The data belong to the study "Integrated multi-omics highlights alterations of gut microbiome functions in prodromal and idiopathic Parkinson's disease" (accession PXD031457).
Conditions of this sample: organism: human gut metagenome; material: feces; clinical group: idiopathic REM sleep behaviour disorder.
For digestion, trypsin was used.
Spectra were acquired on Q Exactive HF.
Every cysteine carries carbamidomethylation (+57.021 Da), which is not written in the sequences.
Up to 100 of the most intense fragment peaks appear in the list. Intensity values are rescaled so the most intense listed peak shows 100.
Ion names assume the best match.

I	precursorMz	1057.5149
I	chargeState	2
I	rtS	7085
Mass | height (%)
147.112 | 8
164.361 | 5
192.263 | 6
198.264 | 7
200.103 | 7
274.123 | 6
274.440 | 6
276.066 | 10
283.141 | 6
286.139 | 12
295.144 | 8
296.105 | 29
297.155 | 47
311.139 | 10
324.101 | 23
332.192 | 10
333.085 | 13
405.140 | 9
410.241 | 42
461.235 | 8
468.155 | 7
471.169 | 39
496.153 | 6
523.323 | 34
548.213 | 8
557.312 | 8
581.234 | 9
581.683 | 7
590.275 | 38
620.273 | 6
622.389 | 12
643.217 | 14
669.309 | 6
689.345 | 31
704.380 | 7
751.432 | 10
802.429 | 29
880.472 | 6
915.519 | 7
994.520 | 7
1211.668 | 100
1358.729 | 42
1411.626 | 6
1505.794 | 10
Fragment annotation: 1211.67 -> y11; 297.16 -> internal-PAQ; 410.24 -> internal-PAQI; 1358.73 -> y12; 471.17 -> internal-CYF; 590.28 -> y5; 523.32 -> internal-PAQII; 689.35 -> y6; 296.11 -> internal-CY-CO; 802.43 -> y7; 324.10 -> internal-CY; 333.09 -> internal-GDC; 286.14 -> b3; 622.39 -> internal-PAQIIV; 276.07 -> internal-DC; 311.14 -> internal-YF; 1505.79 -> y13; 332.19 -> y3; 461.24 -> y4; 147.11 -> y1; 295.14 -> internal-FF; 915.52 -> y8; 200.10 -> internal-AQ; 496.15 -> internal-GDCY; 283.14 -> internal-YF-CO
Best candidate: IGDCYFFPAQIIVEENAK
Posterior probability: 99%
Close rivals: none in contention
Mods: only the fixed ones; Molecular formula: C97H144N22O29S; Theoretical neutral mass: 2113.0190 Da; Precursor mass error: -1.8 ppm; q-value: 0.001; Residues the ladder does not order: I1-D3, C4-Y5, P8-Q10, N16-A17